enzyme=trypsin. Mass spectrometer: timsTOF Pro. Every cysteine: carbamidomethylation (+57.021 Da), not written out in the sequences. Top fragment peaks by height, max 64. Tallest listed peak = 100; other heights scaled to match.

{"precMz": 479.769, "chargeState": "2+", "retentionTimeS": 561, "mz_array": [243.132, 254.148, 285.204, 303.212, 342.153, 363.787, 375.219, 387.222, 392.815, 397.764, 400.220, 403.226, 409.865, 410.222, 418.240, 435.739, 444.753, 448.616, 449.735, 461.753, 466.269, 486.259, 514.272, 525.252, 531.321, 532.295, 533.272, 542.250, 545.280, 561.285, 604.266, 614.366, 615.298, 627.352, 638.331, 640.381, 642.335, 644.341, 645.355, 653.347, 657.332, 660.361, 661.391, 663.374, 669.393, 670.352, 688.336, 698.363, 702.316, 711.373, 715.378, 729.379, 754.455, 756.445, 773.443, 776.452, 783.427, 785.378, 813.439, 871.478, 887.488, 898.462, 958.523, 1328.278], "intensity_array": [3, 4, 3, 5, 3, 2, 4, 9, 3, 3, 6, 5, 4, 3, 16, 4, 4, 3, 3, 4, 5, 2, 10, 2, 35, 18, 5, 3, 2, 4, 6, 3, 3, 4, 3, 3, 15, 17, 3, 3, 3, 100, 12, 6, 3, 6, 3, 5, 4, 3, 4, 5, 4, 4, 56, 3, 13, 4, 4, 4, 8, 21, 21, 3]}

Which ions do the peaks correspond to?
243.132 IE internal | 303.212 y2 | 387.222 y6 2+ | 418.240 y3 | 435.739 y7-NH3 2+ | 531.321 y4 | 660.361 y5 | 773.443 y6 | 887.488 y7 | 958.523 parent

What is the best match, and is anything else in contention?
ANIEIDRK
Confidence: almost certain, 99%

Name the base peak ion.
At m/z 660.361: y5, corresponding to the last 5 residues (EIDRK), charge 1+.

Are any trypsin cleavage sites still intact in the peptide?
1 found, after R7.